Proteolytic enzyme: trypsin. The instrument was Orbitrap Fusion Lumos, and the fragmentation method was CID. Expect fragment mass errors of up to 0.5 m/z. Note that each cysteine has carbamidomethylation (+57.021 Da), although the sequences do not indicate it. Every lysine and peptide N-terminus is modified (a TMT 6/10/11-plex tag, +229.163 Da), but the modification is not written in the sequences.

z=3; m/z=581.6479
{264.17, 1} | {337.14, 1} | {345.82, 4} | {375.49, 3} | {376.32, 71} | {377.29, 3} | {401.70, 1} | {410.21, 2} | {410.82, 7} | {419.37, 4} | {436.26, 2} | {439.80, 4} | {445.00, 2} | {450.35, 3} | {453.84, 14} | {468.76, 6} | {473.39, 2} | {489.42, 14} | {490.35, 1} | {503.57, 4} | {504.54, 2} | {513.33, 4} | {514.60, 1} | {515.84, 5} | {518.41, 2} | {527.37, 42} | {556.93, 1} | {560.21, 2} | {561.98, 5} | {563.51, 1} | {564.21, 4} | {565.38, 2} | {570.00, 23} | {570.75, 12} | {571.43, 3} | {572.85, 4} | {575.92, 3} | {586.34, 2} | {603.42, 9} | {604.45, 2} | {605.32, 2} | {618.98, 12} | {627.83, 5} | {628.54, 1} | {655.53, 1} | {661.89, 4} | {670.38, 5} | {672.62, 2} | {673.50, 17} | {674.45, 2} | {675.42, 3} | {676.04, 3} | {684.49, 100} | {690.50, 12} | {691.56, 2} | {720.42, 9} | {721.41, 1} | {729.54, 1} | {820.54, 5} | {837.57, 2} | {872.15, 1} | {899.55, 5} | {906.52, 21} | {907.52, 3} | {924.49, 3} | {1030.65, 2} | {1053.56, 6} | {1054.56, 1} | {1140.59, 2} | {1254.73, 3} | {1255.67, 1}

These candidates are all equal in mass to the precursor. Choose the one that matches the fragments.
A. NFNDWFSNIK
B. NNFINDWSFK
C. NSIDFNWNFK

A
Matches (b and y ions) = 14 for A, 4 for B and 2 for C.

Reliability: 0.99
Explained peaks: 376.32 y1; 489.42 y2; 603.42 y3; 690.50 y4; 345.82 y4^2+; 837.57 y5; 419.37 y5^2+; 570.00 y7^2+; 605.32 b3; 720.42 b4; 906.52 b5; 453.84 b5^2+; 1053.56 b6; 527.37 b6^2+; 1140.59 b7; 570.75 b7^2+; 1254.73 b8; 627.83 b8^2+; 684.49 b9^2+; 673.50 y4-NH3; 820.54 y5-NH3; 618.98 b8-H2O^2+; 675.42 b9-H2O^2+; 377.29 y1 isotope; 490.35 y2 isotope; 604.45 y3 isotope; 674.45 y4-NH3 isotope; 691.56 y4 isotope; 721.41 b4 isotope; 907.52 b5 isotope; 1054.56 b6 isotope; 1255.67 b8 isotope